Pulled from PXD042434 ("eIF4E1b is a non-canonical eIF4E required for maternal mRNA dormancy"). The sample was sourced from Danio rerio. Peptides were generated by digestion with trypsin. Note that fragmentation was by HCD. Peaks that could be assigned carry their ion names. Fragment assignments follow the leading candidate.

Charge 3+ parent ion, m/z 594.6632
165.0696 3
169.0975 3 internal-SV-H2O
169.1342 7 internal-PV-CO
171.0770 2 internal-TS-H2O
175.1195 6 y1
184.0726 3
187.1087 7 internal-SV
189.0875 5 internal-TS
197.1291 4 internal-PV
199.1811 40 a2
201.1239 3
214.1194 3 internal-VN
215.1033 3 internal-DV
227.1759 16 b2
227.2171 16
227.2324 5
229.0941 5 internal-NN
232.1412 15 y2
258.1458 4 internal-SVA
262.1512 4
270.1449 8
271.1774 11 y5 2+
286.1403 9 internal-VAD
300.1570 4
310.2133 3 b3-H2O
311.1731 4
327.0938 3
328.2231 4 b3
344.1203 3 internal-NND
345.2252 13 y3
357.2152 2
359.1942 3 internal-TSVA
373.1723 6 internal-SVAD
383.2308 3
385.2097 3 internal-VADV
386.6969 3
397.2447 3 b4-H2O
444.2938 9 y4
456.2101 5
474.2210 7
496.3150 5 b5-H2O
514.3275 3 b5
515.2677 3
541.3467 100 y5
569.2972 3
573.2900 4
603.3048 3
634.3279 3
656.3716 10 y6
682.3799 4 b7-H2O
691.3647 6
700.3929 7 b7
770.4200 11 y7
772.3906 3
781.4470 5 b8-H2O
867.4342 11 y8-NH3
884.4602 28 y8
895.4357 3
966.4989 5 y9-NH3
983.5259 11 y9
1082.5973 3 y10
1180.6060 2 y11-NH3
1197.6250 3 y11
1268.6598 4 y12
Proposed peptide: LITSVADVVNNDPVIGR
Certainty: very strong
Precursor error: -0.3 ppm
Explained intensity: 80%
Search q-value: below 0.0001
Organism: Danio rerio
Measured neutral mass: 1780.968 Da